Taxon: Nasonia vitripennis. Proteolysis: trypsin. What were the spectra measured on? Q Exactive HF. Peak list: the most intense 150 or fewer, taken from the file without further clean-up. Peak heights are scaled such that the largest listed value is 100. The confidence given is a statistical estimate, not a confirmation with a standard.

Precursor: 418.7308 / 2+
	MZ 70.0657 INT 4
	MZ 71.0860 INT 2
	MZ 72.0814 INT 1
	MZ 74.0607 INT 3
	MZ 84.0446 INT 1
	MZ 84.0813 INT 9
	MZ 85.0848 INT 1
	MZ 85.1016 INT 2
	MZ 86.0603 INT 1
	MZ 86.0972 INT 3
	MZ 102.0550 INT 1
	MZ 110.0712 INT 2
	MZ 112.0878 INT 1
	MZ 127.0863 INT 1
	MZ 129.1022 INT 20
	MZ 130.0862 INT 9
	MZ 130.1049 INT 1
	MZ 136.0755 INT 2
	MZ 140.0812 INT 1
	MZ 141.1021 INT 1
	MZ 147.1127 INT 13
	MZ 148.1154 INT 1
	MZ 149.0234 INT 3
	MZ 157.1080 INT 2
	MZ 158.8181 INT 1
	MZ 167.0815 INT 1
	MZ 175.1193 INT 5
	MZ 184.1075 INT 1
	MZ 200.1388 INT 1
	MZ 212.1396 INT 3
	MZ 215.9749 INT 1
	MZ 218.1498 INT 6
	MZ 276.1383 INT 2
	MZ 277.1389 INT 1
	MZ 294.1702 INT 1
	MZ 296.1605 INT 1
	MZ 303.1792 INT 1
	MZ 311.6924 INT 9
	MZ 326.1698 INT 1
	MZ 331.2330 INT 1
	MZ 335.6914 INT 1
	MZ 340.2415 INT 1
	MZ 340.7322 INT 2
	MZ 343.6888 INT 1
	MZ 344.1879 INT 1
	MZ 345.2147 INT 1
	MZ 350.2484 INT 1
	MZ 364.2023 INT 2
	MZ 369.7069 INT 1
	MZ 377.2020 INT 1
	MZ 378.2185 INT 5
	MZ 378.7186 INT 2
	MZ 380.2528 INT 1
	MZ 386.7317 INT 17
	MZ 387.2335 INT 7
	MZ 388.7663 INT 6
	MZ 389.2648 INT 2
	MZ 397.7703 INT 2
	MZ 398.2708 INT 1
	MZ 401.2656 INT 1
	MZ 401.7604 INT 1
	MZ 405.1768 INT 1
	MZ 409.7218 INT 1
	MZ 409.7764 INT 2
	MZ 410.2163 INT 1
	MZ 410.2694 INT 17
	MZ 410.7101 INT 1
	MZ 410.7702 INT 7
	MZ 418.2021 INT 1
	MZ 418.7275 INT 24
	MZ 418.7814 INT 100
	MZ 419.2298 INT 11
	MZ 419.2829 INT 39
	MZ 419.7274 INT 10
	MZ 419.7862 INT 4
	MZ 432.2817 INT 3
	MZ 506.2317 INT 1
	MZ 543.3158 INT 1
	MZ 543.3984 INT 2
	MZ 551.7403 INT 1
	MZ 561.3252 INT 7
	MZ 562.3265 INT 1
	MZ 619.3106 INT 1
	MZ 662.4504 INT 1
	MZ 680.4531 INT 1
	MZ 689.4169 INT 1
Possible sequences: {"M[Oxidation]KETLAK": "99%"}
Elemental formula: C35H65N9O12S
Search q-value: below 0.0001
Protein: Heat shock 70 kDa protein cognate 5 (A0A7M7LL53)
Taxon: Nasonia vitripennis
Precursor neutral mass: 835.447 Da
Stretches of unproven order: none
Peak identities:
* 74.06 = immonium T
* 84.04 = immonium E-H2O
* 84.08 = immonium K-NH3
* 85.08 = immonium K-NH3 isotope
* 86.10 = immonium L/I
* 102.06 = immonium E
* 129.10 = y1-H2O
* 130.09 = y1-NH3
* 130.10 = y1-H2O isotope
* 147.11 = y1
* 148.12 = y1 isotope
* 200.14 = y2-H2O
* 212.14 = b2-CH4SO
* 218.15 = y2
* 276.14 = b2
* 331.23 = y3
* 345.21 = y6++
* 386.73 = precursor-CH4SO++
* 387.23 = precursor-CH4SO++ isotope
* 405.18 = b3
* 409.72 = precursor-H2O++
* 410.22 = precursor-NH3++
* 418.73 = precursor++
* 419.23 = precursor++ isotope
* 419.73 = precursor++ 2nd isotope
* 432.28 = y4
* 506.23 = b4
* 543.32 = y5-H2O
* 561.33 = y5
* 562.33 = y5 isotope
* 619.31 = b5
* 689.42 = y6